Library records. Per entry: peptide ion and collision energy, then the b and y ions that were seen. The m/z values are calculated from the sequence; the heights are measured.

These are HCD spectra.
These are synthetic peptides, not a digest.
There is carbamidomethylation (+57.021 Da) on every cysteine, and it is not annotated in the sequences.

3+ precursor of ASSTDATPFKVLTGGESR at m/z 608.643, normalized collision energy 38
[606.284,100] [y6]
[719.368,95] [y7]
[818.437,77] [y8]
[505.237,54] [y5]
[262.151,49] [y2]
[1190.653,49] [y11]
[946.532,34] [y9]
[159.076,31] [b2]
[595.830,25] [y11²⁺]
[175.119,20] [y1]
[1093.600,17] [y10]
[448.215,13] [y4]
[473.769,11] [y9²⁺]
[646.354,7] [y12²⁺]
[739.386,7] [y14²⁺]
[547.304,5] [y10²⁺]
[1291.700,5] [y12]
[681.872,4] [y13²⁺]
[789.910,4] [y15²⁺]
[833.426,4] [y16²⁺]
[462.183,2] [b5]
[1105.552,2] [b11]
[876.942,1] [y17²⁺]

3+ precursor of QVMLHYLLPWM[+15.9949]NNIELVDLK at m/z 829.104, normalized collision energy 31
[744.382,100] [y12²⁺]
[998.549,99] [b8]
[260.197,67] [y2]
[885.465,63] [b7]
[716.419,58] [y6]
[1057.589,56] [y9]
[375.224,54] [y3]
[829.503,51] [y7]
[772.381,38] [b6]
[1204.624,31] [y10]
[147.113,27] [y1]
[587.376,27] [y5]
[474.292,24] [y4]
[943.546,22] [y8]
[609.318,18] [b5]
[228.134,15] [b2]
[1487.756,15] [y12]
[548.305,10] [b9²⁺]
[359.175,9] [b3]
[443.236,9] [b7²⁺]
[695.855,9] [y11²⁺]
[857.466,8] [y14²⁺]
[499.778,7] [b8²⁺]
[1390.703,7] [y11]
[386.694,6] [b6²⁺]
[800.924,6] [y13²⁺]
[1113.558,6] [b18²⁺]
[602.816,5] [y10²⁺]
[714.862,5] [b11²⁺]
[1281.681,5] [b10]
[1095.602,4] [b9]
[472.259,2] [b4]
[641.344,2] [b10²⁺]
[305.163,1] [b5²⁺]

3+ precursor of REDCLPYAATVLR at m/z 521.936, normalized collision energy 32
[674.293,100] [b5]
[561.209,84] [b4]
[630.393,81] [y6]
[890.509,61] [y8]
[559.356,51] [y5]
[793.457,41] [y7]
[488.319,28] [y4]
[401.178,22] [b3]
[175.119,19] [y1]
[445.758,17] [y8²⁺]
[934.409,13] [b7]
[386.176,12] [b6²⁺]
[288.203,11] [y2]
[387.271,10] [y3]
[337.650,9] [b5²⁺]
[1005.446,6] [b8]
[281.108,3] [b4²⁺]

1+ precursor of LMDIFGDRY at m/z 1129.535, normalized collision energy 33
[770.383,100] [y6]
[338.182,52] [y2]
[360.159,40] [b3]
[948.461,13] [b8]
[473.243,10] [b4]
[885.410,9] [y7]
[657.299,6] [y5]
[245.132,5] [b2]
[510.231,4] [y4]

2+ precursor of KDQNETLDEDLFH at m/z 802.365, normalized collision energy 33
[156.077,100] [y1]
[303.145,30] [y2]
[1188.501,9] [b10]
[416.229,7] [y3]
[244.129,5] [b2]
[372.188,5] [b3]
[531.256,5] [y4]
[775.326,5] [y6]
[989.457,5] [y8]
[615.273,4] [b5]
[660.299,4] [y5]
[829.405,4] [b7]
[888.410,4] [y7]
[944.432,4] [b8]
[716.321,3] [b6]
[486.231,2] [b4]
[1118.500,2] [y9]
[1232.543,2] [y10]
[1301.586,2] [b11]
[1073.475,1] [b9]

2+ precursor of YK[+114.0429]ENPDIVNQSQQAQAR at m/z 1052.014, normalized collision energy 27
[1454.735,100] [y13]
[1030.502,78] [y9]
[1129.571,67] [y10]
[649.294,42] [b4]
[974.458,34] [b7]
[535.251,32] [b3]
[1073.526,32] [b8]
[1568.778,31] [y14]
[788.401,30] [y7]
[406.208,27] [b2]
[1697.820,26] [y15]
[1242.655,24] [y11]
[916.460,22] [y8]
[445.252,14] [y4]
[573.310,14] [y5]
[374.215,13] [y3]
[861.374,13] [b6]
[970.483,13] [y16²⁺]
[701.369,12] [y6]
[246.156,11] [y2]
[1357.682,10] [y12]
[1315.628,9] [b10]
[175.119,8] [y1]
[1187.569,7] [b9]
[727.871,5] [y13²⁺]
[746.347,5] [b5]
[784.892,3] [y14²⁺]
[1402.660,3] [b11]
[1530.718,3] [b12]
[1658.777,3] [b13]

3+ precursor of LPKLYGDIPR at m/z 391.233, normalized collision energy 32
[833.452,100] [y7]
[720.367,80] [y6]
[272.172,61] [y2]
[385.256,54] [y3]
[557.304,39] [y5]
[339.239,30] [b3]
[175.119,21] [y1]
[481.277,20] [y8²⁺]
[529.803,16] [y9²⁺]
[961.547,14] [y8]
[500.283,9] [y4]
[787.435,7] [b7]
[452.323,3] [b4]
[136.589,2] [y2²⁺]
[211.144,2] [b2]
[615.386,1] [b5]